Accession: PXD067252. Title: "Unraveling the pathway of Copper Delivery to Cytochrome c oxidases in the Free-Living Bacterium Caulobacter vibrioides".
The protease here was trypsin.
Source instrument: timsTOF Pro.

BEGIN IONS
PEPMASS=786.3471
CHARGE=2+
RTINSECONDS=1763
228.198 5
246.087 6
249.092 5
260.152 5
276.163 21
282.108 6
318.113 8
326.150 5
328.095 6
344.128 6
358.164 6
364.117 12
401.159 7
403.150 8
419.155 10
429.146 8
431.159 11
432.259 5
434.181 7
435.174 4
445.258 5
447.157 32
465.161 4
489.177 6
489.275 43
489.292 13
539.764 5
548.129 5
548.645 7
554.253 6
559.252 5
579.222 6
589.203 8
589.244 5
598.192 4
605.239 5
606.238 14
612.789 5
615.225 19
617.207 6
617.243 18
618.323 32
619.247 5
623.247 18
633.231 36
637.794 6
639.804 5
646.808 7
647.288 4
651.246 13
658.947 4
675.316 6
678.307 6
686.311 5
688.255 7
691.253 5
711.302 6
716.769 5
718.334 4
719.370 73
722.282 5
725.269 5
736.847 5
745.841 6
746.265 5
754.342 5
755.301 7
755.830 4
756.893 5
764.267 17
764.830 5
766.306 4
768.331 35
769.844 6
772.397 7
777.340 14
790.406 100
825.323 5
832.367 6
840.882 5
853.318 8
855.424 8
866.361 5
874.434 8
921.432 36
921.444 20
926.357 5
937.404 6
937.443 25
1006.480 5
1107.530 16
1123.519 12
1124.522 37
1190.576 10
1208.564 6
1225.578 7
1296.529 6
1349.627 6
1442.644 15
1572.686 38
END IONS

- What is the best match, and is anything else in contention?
  ESM[Oxidation]TWMATEGGVTR
Confidence: 99%

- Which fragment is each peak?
  276.163 [y2 +TR], 432.259 [y4 +GV], 489.275 [y5 +G], 618.323 [y6 +E], 719.370 [y7 +T], 790.406 [y8 +A], 921.444 [y9 +M], 1107.530 [y10 +W], 1208.564 [y11 +T], 678.307 [y12++ +M[Oxidation]], 1442.644 [y13 +S], 364.117 [b3 +ESM[Oxidation]], 465.161 [b4 +T], 651.246 [b5 +W], 853.318 [b7 +MA], 1296.529 [b12], 772.397 [y8-H2O], 1190.576 [y11-H2O], 447.157 [b4-H2O], 633.231 [b5-H2O], 764.267 [b6-H2O], 623.247 [a5], 825.323 [a7], 754.342 [precursor-CH4SO++], 777.340 [precursor-H2O++], 249.092 [internal M[Oxidation]T]